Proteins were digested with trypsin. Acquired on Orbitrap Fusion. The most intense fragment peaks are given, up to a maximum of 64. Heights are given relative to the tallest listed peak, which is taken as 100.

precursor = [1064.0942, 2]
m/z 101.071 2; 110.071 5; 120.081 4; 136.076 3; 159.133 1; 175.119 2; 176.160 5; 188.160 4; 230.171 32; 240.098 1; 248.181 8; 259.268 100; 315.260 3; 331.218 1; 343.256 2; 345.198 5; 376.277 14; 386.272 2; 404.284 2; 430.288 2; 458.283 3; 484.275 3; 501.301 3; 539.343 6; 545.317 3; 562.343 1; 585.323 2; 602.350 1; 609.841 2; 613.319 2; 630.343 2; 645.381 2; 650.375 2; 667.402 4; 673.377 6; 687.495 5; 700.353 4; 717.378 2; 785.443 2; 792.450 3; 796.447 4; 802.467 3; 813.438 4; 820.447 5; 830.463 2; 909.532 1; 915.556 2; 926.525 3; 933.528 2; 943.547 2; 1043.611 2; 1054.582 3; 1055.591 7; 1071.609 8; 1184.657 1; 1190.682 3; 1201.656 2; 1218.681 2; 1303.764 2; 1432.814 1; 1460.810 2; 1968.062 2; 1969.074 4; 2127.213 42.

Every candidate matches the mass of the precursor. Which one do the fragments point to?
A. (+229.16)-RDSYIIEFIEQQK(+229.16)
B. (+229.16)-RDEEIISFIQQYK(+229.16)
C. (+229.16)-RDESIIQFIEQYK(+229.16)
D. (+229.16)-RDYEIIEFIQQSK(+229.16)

(+229.16)-RDESIIQFIEQYK(+229.16), labeled C. Counting the matched b and y ions gives 3 for A, 8 for B, 16 for C and 3 for D.

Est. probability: 99%
Annotation: 101.071 -> Imm-Q | 120.081 -> Imm-F | 136.076 -> Imm-Y | 230.171 -> intact tag | 376.277 -> y1 | 386.272 -> b1 | 484.275 -> b2-NH3 | 501.301 -> b2 | 539.343 -> y2 | 602.350 -> a3 | 609.841 -> b8^2 | 613.319 -> b3-NH3 | 630.343 -> b3 | 650.375 -> y3-NH3 | 667.402 -> y3 | 700.353 -> b4-NH3 | 717.378 -> b4 | 796.447 -> y4 | 802.467 -> a5 | 813.438 -> b5-NH3 | 830.463 -> b5 | 909.532 -> y5 | 915.556 -> a6 | 926.525 -> b6-NH3 | 943.547 -> b6 | 1043.611 -> a7 | 1054.582 -> b7-NH3 | 1055.591 -> precursor-NH3^2 | 1071.609 -> b7 | 1184.657 -> y7 | 1190.682 -> a8 | 1201.656 -> b8-NH3 | 1218.681 -> b8 | 1432.814 -> a10 | 1460.810 -> b10 | 2127.213 -> precursor